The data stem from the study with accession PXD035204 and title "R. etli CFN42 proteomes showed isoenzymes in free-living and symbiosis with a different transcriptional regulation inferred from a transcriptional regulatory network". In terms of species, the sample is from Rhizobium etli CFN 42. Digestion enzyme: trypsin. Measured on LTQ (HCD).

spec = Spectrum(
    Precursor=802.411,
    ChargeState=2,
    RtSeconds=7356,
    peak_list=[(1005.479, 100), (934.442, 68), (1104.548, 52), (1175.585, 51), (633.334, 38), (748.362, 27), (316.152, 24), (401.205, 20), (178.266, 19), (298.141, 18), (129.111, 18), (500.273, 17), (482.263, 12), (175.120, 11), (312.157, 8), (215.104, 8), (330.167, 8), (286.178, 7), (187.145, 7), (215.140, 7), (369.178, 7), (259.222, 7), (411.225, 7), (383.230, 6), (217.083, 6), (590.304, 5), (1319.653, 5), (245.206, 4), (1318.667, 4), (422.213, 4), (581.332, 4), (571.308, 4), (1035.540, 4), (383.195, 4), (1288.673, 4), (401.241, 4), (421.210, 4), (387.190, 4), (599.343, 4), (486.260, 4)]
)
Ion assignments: 175.120 [y1] | 187.145 [int(TI-CO)] | 215.104 [b2] | 215.140 [int(TI)] | 217.083 [int(DT)] | 286.178 [int(TIA)] | 298.141 [b3-H2O] | 312.157 [int(DTI-H2O)] | 316.152 [b3] | 330.167 [int(DTI)] | 401.205 [int(DTIA)] | 411.225 [b4-H2O] | 482.263 [b5-H2O] | 500.273 [b5] | 581.332 [b6-H2O] | 599.343 [b6] | 633.334 [y7] | 748.362 [y8] | 934.442 [y9] | 1005.479 [y10] | 1104.548 [y11] | 1175.585 [y12] | 1288.673 [y13]
Call: VDTIAVAWDGSATAAR 99%
Molecular formula: C69H110N20O24 | Calculated mass: 1602.8002 Da | Explained intensity: 82% | Bond coverage: 9 of 15 | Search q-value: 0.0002 | Protein match: Universal stress UspA protein (RHE_PD00016, Q8KKU4) | Measured neutral mass: 1602.807 Da